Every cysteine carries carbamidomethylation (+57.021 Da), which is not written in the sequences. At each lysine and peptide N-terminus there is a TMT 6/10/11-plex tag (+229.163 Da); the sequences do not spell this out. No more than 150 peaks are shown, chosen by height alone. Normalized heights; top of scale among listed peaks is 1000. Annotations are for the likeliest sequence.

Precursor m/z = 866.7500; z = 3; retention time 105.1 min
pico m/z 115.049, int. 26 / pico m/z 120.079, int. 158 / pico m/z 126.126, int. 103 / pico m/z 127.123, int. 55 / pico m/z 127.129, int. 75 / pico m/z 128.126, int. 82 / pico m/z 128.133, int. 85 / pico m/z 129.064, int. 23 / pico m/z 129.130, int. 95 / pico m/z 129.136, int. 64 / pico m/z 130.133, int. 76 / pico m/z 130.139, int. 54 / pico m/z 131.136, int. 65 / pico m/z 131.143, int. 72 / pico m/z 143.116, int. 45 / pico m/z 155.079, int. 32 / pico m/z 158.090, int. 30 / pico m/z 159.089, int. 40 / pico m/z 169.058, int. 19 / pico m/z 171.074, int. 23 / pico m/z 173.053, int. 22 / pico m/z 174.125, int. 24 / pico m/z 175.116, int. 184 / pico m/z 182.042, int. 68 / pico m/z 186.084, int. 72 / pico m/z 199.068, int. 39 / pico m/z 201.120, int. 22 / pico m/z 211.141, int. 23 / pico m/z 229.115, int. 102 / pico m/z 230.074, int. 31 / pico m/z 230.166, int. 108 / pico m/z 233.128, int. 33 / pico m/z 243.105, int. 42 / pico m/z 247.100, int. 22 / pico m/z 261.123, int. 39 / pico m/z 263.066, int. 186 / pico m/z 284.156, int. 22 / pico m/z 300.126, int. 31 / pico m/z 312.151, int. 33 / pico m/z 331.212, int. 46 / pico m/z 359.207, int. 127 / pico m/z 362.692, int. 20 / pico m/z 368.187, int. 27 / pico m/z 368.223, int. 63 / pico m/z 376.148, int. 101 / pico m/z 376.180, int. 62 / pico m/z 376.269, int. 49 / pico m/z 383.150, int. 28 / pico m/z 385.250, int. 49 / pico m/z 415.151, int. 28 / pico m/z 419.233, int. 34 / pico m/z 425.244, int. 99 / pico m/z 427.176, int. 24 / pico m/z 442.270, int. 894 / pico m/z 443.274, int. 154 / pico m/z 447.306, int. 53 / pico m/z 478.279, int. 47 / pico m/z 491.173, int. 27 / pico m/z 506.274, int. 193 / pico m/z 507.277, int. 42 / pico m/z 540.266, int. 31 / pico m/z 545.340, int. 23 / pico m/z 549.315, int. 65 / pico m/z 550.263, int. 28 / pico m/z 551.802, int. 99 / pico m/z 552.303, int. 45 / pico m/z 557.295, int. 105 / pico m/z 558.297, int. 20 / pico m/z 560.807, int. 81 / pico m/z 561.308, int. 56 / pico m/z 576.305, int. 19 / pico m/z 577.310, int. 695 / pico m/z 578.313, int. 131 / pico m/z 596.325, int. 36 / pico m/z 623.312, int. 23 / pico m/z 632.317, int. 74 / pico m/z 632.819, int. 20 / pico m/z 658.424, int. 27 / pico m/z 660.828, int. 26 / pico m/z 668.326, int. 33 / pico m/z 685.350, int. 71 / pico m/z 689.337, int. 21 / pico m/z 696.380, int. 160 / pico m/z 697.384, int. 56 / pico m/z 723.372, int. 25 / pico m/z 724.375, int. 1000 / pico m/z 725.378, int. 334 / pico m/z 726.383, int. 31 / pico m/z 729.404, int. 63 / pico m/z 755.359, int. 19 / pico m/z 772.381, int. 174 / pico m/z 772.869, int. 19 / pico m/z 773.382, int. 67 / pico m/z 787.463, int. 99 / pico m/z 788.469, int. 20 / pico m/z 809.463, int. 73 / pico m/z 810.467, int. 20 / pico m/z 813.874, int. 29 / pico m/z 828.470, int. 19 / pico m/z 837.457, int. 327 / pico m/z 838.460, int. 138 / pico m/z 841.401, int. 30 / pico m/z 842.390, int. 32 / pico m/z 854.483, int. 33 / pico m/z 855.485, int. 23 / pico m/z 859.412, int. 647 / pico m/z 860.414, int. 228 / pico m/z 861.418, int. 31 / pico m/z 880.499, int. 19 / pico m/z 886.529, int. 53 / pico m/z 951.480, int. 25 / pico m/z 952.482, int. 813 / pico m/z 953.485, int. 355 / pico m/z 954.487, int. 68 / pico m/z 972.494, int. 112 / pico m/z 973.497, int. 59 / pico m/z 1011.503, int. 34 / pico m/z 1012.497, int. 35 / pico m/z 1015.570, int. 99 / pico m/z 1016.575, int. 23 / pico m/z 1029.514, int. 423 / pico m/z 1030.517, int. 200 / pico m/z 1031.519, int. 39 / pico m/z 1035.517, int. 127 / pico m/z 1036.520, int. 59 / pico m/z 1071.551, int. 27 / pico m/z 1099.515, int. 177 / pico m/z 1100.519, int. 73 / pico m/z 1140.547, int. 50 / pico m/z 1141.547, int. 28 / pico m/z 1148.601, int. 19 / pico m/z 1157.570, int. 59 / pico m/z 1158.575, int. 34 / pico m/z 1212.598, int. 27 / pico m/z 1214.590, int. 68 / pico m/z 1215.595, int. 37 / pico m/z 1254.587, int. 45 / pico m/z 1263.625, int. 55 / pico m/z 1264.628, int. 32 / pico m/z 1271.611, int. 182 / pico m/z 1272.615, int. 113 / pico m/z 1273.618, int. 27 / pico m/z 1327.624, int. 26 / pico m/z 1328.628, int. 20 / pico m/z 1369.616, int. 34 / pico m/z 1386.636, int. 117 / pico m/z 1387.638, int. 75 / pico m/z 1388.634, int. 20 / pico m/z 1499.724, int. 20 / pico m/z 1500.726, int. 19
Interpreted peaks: y1 +R (175.116); y3 +PL (385.250); y4 +G (442.270); y5 +D (557.295); y6 +Q (685.350); y7 +S (772.381); y8 +S (859.412); y9 +I (972.494); y10 +G (1029.514); y11 +Q (1157.570); y12 +G (1214.590); y13 +G (1271.611); y14 +D (1386.636); y15 +L (1499.724); b1 +E (359.207); b2 +F (506.274); b3 +A (577.310); b4 +F (724.375); b5 +L (837.457); b6 +D (952.482); b7 +M(+15.99) (1099.515); b8 +L (1212.598); b9 +D (1327.624); y1-NH3 (158.090); y3-NH3 (368.223); y4-NH3 (425.244); y5-NH3 (540.266); y6-NH3 (668.326); y7-NH3 (755.359); y8-H2O (841.401); y8-NH3 (842.390); y10-H2O (1011.503); y10-NH3 (1012.497); y11-NH3 (1140.547); y13-NH3 (1254.587); y14-NH3 (1369.616); b7-CH4SO (1035.517); b8-CH4SO (1148.601); b9-CH4SO (1263.625); a1 (331.212); a2 (478.279); a3 (549.315); a4 (696.380); a5 (809.463); int. GG (115.049); int. GP (155.079); int. DG (173.053); int. GQ (186.084); int. IS (201.120); int. PL (211.141); int. LD (229.115); int. DGG (230.074); int. M(+15.99)L-CO (233.128); int. GGQ (243.105); int. M(+15.99)L (261.123); int. DM(+15.99) (263.066); int. GGQG (300.126); int. LDM(+15.99) (376.148); int. FLD (376.180); int. DM(+15.99)LD (491.173); immonium F (120.079); tag ion (230.166); reporter ion (126.126); reporter ion (127.123); reporter ion (127.129); reporter ion (128.126); reporter ion (128.133); reporter ion (129.130); reporter ion (129.136); reporter ion (130.133); reporter ion (130.139); reporter ion (131.136); reporter ion (131.143); y4 13C (443.274); b2 13C (507.277); y5 13C (558.297); b3 13C (578.313); a4 13C (697.384); b4 13C (725.378); b4 13C2 (726.383); y7 13C (773.382); a5 13C (810.467); b5 13C (838.460); y8 13C (860.414); y8 13C2 (861.418); b6 13C (953.485); b6 13C2 (954.487); y9 13C (973.497); y10 13C (1030.517); y10 13C2 (1031.519); b7-CH4SO 13C (1036.520); b7 13C (1100.519); y11-NH3 13C (1141.547); y11 13C (1158.575); y12 13C (1215.595); b9-CH4SO 13C (1264.628); y13 13C (1272.615); y13 13C2 (1273.618); b9 13C (1328.628); y14 13C (1387.638); y14 13C2 (1388.634); y15 13C (1500.726)
Ranking:
1. EFAFLDM(+15.99)LDGGQGISSQDGPLR, 99%
Mass error: -13.6 ppm | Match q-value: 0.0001 | Protein match: Gasdermin-E (Gsdme, Q9Z2D3) | Position in protein: 262-283 | Residues whose order the peaks leave open: P20-L21

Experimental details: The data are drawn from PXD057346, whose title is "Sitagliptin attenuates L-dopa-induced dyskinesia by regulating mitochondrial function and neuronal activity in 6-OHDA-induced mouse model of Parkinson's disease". Species of origin: Mus musculus. Sample conditions: run type: fraction series; material: striatum; mixed conditions: vehicle + L-dopa and sitagliptin + L-dopa; fraction: fraction 01. Protease: trypsin. Mass spectrometer Orbitrap Exploris 240, fragmentation HCD.